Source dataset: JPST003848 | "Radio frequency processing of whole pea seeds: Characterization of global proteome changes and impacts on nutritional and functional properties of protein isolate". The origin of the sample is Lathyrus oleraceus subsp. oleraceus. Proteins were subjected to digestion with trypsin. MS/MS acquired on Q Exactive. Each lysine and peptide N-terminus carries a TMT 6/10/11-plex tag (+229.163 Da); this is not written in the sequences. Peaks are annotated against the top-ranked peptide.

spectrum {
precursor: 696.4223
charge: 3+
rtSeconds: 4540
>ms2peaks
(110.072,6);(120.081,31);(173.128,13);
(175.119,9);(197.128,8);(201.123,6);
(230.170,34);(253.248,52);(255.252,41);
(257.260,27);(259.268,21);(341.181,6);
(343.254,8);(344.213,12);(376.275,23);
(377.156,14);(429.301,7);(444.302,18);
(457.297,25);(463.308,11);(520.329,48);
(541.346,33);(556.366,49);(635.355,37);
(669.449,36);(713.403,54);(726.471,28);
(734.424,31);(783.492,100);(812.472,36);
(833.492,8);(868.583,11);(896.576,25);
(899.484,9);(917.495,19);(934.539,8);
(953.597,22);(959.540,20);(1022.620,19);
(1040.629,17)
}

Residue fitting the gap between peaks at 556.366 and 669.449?
The difference is 113.083, which corresponds to leucine or isoleucine (L/I), residue mass 113.084.

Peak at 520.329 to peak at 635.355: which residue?
With a residue mass of 115.027, aspartate (D) matches the gap of 115.026.

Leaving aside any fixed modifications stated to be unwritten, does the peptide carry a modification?
No modification to report.

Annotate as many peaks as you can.
376.275 → y1
463.308 → y2
520.329 → y3
635.355 → y4
734.424 → y5
833.492 → y6
934.539 → y7
344.213 → b1
457.297 → b2
556.366 → b3
669.449 → b4
726.471 → b5
783.492 → b6
896.576 → b7
953.597 → b8
1040.629 → b9
1022.620 → b9-18
429.301 → a2
868.583 → a7
173.128 → internal SI-28
201.123 → internal SI
230.170 → cleaved tag

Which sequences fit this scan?
1. NLVLGGIGSITVVDGSK (99%)

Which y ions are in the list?
y1, y2, y3, y4, y5, y6 and y7.

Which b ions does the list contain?
b1, b2, b3, b4, b5, b6, b7, b8 and b9.

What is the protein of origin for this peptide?
NEDD8-activating enzyme E1 regulatory subunit (KIW84_075411, A0A9D4VTM4, Pisum sativum), residues 43 to 59 (other genes whose proteins hold it: 1).